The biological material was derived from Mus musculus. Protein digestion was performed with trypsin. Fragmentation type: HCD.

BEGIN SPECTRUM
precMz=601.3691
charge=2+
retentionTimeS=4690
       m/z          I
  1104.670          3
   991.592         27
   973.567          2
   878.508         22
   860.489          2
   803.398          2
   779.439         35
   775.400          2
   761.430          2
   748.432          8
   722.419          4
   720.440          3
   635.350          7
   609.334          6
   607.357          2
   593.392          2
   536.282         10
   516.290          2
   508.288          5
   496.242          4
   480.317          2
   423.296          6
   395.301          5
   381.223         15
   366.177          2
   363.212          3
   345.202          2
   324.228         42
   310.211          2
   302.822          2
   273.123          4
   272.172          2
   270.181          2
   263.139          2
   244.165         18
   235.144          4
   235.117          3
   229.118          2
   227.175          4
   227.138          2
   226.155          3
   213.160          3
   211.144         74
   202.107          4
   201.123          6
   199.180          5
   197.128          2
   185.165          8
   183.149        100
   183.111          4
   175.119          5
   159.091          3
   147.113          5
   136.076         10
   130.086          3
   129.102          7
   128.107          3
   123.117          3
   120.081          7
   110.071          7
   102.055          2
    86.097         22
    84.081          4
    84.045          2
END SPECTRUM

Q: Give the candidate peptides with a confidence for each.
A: IPVGDIIIHPK (0.85) or IPVGIDIIHPK (0.10)

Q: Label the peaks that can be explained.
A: [(84.081, "imm K-NH3"), (86.097, "imm L/I"), (110.071, "imm H"), (129.102, "y(1)-H2O"), (130.086, "y(1)-NH3"), (147.113, "y(1)"), (183.149, "a(2)"), (197.128, "int. PV"), (199.180, "int. II-CO"), (201.123, "int. DI-CO"), (211.144, "b(2)"), (226.155, "y(2)-H2O"), (227.138, "y(2)-NH3"), (227.175, "int. II"), (229.118, "int. DI"), (235.117, "int. HP"), (244.165, "y(2)"), (310.211, "b(3)"), (363.212, "y(3)-H2O"), (381.223, "y(3)"), (991.592, "y(9)")]

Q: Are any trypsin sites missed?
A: No missed sites.